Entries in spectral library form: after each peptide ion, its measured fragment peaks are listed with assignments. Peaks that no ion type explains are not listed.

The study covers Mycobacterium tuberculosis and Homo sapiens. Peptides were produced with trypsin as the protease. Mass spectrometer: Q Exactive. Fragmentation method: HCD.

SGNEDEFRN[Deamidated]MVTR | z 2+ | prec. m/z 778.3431
102.055 4 imm. E
112.087 5 imm. R-NH3
120.081 5 imm. F
158.092 18 y1-NH3
175.119 62 y1
259.103 5 b3
259.139 19 y2-NH3
276.166 11 y2
375.236 6 y3
462.740 23 y7²⁺
506.276 100 y4
527.260 47 y8²⁺
548.243 4 internal DEFR
584.775 16 y9²⁺
603.293 11 y5-H2O
621.301 30 y5
769.332 15 precursor-H2O²⁺
935.376 7 b8
1050.411 71 b9
1280.524 4 b11
1381.570 4 b12
Posterior probability: 99%

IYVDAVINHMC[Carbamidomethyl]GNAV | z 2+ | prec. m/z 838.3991
110.071 9 imm. H
133.043 4 imm. C(cam)
136.075 100 imm. Y
187.072 3 internal DA
187.107 3 internal VD-CO
189.123 3 y2
200.139 12 internal IN-CO
215.102 8 internal VD
228.134 10 internal IN
249.159 99 a2
252.108 8 internal NH
269.106 4 internal HM
277.154 64 b2
286.139 24 y3-NH3
365.188 6 internal INH
378.164 10 internal YVD
383.149 8 internal NHM
399.223 9 internal DAVI
449.201 14 internal YVDA
496.233 4 internal INHM
534.290 4 a5
562.283 10 b5
661.354 4 b6
788.314 12 y7
902.360 11 y8
1015.442 10 y9
1114.505 3 y10
1185.538 4 y11
1283.537 5 y12-NH3
1300.568 10 y12
1382.603 3 y13-NH3
1399.631 7 y13
Posterior probability: 99%